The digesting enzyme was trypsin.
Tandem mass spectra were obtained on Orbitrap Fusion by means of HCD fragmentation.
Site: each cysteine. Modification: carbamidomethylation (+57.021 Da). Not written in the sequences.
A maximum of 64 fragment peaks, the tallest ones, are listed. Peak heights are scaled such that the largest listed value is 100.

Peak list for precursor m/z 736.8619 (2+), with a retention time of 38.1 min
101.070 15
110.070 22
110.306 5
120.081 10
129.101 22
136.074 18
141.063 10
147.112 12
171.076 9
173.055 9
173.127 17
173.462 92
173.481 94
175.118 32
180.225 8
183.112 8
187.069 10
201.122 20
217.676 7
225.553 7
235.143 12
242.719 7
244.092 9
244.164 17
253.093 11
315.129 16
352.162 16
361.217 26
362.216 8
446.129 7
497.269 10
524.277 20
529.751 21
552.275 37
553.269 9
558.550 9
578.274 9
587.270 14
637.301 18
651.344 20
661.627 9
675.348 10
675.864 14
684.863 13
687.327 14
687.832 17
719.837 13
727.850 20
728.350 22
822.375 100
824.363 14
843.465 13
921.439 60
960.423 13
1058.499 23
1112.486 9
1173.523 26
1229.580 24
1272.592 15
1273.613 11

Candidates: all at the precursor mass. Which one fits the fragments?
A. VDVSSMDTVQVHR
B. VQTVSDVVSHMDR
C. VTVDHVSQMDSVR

Answer: C

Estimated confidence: almost certain
Identified fragments:
| m/z | ion |
|---|---|
| 101.070 | imm(Q) |
| 110.070 | imm(H) |
| 173.127 | a2 |
| 175.118 | y1 |
| 183.112 | b2-H2O |
| 201.122 | b2 |
| 253.093 | int(DH) |
| 352.162 | int(VDH) |
| 361.217 | y3 |
| 524.277 | a5 |
| 529.751 | y9(2+) |
| 552.275 | b5 |
| 587.270 | y10(2+) |
| 651.344 | b6 |
| 687.327 | y12(2+) |
| 687.832 | y12(2+) isotope |
| 727.850 | prec-H2O(2+) |
| 728.350 | prec-NH3(2+) |
| 822.375 | y7 |
| 921.439 | y8 |
| 1058.499 | y9 |
| 1112.486 | b10 |
| 1173.523 | y10 |
| 1272.592 | y11 |